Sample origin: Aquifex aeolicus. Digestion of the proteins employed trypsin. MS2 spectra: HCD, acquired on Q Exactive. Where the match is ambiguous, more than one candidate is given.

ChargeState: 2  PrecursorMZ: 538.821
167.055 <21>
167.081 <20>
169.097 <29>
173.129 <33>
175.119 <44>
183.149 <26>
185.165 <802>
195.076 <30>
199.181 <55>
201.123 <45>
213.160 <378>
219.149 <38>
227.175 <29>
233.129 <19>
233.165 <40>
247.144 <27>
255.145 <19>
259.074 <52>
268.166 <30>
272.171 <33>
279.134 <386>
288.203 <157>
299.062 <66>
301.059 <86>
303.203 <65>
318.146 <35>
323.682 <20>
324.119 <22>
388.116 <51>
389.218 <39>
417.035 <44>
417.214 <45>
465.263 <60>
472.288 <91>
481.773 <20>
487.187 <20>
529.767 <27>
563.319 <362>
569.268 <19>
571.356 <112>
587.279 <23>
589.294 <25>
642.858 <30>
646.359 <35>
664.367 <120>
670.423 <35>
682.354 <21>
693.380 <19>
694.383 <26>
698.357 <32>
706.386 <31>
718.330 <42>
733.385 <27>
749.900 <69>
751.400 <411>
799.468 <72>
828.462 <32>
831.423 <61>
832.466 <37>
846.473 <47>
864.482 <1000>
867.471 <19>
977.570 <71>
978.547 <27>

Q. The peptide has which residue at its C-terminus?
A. Lysine, written K.

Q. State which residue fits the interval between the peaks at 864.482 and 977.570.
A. A residue mass of 113.084, that of leucine or isoleucine (L/I), matches the observed gap of 113.088.

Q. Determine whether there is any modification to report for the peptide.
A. No, there is none to report.

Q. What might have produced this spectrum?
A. VILSTPYGVK (prob. 0.99)

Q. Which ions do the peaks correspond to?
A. 173.13 is internal LS-CO; 185.17 is a2; 199.18 is internal IL-CO; 201.12 is internal LS; 213.16 is b2; 227.18 is internal IL; 303.20 is y3; 318.15 is internal PYG; 323.68 is y6-H2O++; 417.21 is internal PYGV; 563.32 is y5; 646.36 is y6-H2O; 664.37 is y6; 733.39 is y7-H2O; 751.40 is y7; 846.47 is y8-H2O; 864.48 is y8; 977.57 is y9

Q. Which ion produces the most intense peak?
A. That's y8 at m/z 864.482, in other words the last 8 residues (LSTPYGVK), charge 1+.

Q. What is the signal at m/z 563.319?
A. m/z: 563.319 | Ion: y5 | Description: the last 5 residues (PYGVK), charge 1+

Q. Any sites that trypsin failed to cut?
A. None present.

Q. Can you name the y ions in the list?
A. y3, y5, y6, y7, y8 and y9.